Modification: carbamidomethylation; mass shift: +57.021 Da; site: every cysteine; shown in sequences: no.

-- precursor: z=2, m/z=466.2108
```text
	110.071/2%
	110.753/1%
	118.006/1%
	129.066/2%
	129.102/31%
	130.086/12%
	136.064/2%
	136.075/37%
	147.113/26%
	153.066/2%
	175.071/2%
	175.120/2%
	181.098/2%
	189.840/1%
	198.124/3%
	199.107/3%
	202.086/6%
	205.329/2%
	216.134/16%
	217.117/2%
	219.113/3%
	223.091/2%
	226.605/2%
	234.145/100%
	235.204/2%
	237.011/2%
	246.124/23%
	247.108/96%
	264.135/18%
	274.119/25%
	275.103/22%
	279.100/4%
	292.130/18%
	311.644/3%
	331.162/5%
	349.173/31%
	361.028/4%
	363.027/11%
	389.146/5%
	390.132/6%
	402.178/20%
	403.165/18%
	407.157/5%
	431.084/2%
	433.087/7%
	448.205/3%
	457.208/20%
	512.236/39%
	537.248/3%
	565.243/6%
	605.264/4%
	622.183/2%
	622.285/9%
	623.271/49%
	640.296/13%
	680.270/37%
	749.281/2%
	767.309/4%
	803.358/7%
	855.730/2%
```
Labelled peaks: 147.113 y1 | 234.145 y2 | 349.173 y3 | 512.236 y4 | 640.296 y5 | 803.358 y6 | 402.178 y6(2+) | 292.130 b2 | 129.102 y1-H2O | 130.086 y1-NH3 | 216.134 y2-H2O | 217.117 y2-NH3 | 331.162 y3-H2O | 622.285 y5-H2O | 623.271 y5-NH3 | 311.644 y5-H2O(2+) | 274.119 b2-H2O | 275.103 b2-NH3 | 403.165 b3-NH3 | 565.243 b4-H2O | 680.270 b5-H2O | 767.309 b6-H2O | 264.135 a2 | 457.208 p-H2O(2+) | 279.100 YD internal | 407.157 QYD internal | 136.075 immonium Y
Rank 1: QYQYDSK
Probability correct: 99%
Lower-ranked matches: nothing close
Monoisotopic mass: 930.4083 Da
Explained intensity: 73%
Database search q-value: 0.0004
Observed mass: 930.407 Da
Order not shown by the fragments: none

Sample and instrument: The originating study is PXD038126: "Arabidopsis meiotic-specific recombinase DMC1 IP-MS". Sampled organism(s): Arabidopsis thaliana. The study searched for regulators of the meiotic recombinase DMC1 stability in Arabidopsis by anti-FLAG immunoprecipitation-mass spectrometry of DMC1-FLAG transgenic plants, with empty-vector (FLAG) plants used to remove background interactors. Candidate interactors were analysed for GO enrichment and DMC1 ubiquitination sites were mapped. The enzyme used for digestion was trypsin. The fragmentation method was HCD, and the measurements were made on Orbitrap Fusion Lumos.